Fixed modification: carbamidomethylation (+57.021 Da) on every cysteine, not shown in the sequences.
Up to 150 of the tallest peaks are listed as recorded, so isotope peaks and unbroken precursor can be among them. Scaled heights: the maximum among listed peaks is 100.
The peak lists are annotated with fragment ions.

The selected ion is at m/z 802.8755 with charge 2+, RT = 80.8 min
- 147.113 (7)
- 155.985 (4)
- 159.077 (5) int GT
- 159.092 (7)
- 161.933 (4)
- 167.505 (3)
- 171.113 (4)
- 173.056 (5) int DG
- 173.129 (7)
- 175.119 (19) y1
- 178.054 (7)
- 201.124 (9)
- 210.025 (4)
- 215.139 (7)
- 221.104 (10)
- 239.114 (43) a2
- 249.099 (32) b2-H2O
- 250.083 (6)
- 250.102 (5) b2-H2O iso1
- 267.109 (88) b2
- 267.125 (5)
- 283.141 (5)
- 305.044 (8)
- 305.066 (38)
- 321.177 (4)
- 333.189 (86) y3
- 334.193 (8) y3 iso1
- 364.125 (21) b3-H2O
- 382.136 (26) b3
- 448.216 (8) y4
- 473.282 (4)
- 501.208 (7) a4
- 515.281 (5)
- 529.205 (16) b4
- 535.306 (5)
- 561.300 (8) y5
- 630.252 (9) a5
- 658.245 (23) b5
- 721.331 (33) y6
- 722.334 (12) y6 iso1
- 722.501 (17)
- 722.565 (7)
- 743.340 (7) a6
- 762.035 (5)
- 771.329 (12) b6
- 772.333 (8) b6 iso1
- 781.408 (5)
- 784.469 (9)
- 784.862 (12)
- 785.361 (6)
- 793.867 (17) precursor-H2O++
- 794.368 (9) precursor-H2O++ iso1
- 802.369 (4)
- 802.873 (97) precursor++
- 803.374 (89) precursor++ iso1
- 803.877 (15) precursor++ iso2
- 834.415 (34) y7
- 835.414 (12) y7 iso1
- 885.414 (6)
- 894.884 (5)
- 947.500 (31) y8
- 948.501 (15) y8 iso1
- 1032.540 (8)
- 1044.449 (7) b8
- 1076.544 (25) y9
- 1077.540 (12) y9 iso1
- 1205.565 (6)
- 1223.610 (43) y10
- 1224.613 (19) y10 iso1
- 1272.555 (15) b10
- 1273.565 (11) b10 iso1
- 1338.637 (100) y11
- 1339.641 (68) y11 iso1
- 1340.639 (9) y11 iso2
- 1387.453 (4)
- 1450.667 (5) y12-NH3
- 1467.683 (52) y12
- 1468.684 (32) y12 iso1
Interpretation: HEDFELLCLDGTR, confident
Theoretical neutral mass: 1603.7301 Da
Precursor error: +4.0 ppm
Intensity explained: 83%
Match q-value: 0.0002
Source protein: Inhibitor of carbonic anhydrase (Inhca, Q9DBD0)
Organism: Mus musculus
Precursor neutral mass: 1603.736 Da

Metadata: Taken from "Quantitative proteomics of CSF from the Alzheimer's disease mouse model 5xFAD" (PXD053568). Species sampled: Mus musculus. The study tests how amyloid pathology in the 5xFAD Alzheimer's disease mouse model changes the cerebrospinal fluid proteome, using an improved CSF collection method. CSF from 7-month-old 5xFAD mice and wild-type littermates (n = 5 each) was analysed by label-free LC-MS/MS with both data-dependent and data-independent acquisition. Sample conditions: material: cerebrospinal fluid. Digestion: trypsin. MS instrument: Q Exactive HF | fragmentation: HCD.